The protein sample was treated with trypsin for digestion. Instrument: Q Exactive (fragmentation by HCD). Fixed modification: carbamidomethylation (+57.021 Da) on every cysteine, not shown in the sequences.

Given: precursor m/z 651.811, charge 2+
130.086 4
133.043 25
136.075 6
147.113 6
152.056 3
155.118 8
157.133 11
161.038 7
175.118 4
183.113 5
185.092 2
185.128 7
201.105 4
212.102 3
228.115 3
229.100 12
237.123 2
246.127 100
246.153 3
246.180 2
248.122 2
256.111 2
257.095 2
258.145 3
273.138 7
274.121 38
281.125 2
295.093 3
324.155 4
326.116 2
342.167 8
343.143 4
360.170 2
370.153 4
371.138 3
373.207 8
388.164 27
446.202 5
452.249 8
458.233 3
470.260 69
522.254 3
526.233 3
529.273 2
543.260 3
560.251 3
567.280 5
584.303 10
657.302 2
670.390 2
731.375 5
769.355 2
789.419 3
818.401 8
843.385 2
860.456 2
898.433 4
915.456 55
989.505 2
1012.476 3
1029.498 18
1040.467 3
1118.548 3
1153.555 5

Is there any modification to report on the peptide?
No reportable modification.

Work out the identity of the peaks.
y1-NH3: 130.086
a1: 133.043
y1: 147.113
internal PS: 185.092
internal NP: 212.102
a2: 246.127
b2-H2O: 256.111
y2-H2O: 258.145
b2: 274.121
internal PPE: 324.155
a3: 360.170
b3-H2O: 370.153
b3-NH3: 371.138
y3: 373.207
b3: 388.164
internal NPSF: 446.202
y4-H2O: 452.249
y8 2+: 458.233
y4: 470.260
y5-NH3: 567.280
y5: 584.303
y6: 731.375
y7: 818.401
y8-NH3: 898.433
y8: 915.456
y9-NH3: 1012.476
y9: 1029.498

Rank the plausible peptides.
CLNPSFNPPEK
How sure: very strong, 99%
Not ruled out: none close

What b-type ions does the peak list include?
b2 and b3.

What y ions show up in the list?
y1, y3, y4, y5, y6, y7, y8 and y9.